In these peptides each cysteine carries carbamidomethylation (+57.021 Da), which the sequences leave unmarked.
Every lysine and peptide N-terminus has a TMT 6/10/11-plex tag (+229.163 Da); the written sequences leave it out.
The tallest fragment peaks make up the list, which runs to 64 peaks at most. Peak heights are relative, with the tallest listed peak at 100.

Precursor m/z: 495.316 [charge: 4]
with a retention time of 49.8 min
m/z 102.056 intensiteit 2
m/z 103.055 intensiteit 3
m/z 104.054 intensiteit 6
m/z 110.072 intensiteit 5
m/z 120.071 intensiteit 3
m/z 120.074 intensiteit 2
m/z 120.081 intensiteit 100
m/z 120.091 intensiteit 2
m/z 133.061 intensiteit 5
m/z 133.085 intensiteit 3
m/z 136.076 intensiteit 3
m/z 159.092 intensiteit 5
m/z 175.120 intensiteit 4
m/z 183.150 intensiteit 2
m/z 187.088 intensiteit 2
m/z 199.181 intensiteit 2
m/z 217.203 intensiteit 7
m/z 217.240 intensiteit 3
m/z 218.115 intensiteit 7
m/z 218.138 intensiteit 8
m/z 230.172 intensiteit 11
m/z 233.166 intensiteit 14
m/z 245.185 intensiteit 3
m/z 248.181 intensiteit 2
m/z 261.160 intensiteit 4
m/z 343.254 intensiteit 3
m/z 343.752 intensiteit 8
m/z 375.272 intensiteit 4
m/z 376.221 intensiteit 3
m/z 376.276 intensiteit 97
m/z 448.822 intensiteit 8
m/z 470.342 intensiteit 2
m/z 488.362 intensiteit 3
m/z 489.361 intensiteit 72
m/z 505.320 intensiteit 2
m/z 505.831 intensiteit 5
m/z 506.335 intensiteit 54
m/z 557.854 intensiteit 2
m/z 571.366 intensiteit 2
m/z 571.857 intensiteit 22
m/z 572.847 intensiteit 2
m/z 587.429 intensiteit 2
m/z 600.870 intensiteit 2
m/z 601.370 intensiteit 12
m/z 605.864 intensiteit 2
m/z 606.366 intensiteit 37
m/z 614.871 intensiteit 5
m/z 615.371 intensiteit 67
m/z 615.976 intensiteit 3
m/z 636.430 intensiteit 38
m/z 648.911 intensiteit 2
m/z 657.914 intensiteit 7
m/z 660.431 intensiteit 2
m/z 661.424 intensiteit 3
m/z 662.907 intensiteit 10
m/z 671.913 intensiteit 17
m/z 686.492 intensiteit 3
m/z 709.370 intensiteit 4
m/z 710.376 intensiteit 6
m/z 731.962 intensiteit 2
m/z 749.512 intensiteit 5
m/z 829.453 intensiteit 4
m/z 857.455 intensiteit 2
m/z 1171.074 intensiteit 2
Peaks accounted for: 104.054 imm. M, 120.081 imm. F, 230.172 intact tag, 233.166 int LF-CO, 245.185 y2++, 261.160 int LF, 343.752 b2++, 376.276 y1, 448.822 b4++, 489.361 y2, 506.335 b5++, 571.857 b6++, 587.429 b1, 606.366 b7-H2O++, 615.371 b7++, 636.430 y3, 662.907 b8-H2O++, 671.913 b8++, 686.492 b2, 749.512 y4
Call: KVPLDMSLFLK [99%]
Theoretical neutral mass: 1977.2305 Da; Bonds covered: 9 of 10; Protein match: Unconventional myosin-Va (Myo5a, Q9QYF3); Species: Rattus norvegicus; Observed mass: 1977.235 Da; Stretches of unproven order: P3-L4

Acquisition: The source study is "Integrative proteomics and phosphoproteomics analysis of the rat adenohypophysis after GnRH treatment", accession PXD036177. Source species: Rattus norvegicus. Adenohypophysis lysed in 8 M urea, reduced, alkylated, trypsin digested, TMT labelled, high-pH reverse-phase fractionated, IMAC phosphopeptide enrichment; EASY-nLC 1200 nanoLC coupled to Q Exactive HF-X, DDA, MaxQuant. Sample conditions: material: adenohypophysis; multiplexed conditions: negative control and GnRH (gonadorelin) treated. Proteins were digested with trypsin. Fragmentation was done with HCD.